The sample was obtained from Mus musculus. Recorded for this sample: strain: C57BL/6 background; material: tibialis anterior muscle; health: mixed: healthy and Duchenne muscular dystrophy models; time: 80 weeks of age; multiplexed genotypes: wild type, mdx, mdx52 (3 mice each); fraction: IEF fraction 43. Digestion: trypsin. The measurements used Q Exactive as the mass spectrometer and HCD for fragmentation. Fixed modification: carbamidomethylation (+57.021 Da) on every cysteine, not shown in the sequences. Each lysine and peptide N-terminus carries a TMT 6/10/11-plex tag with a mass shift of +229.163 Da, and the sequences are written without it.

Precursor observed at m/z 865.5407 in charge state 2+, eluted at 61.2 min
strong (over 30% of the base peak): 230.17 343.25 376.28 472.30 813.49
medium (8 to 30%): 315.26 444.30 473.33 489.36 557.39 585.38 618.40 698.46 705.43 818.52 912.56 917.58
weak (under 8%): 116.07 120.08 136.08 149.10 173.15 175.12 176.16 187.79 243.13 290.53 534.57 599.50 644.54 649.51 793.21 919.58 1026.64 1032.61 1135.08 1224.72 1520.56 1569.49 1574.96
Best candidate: none found
Observed mass: 1729.067 Da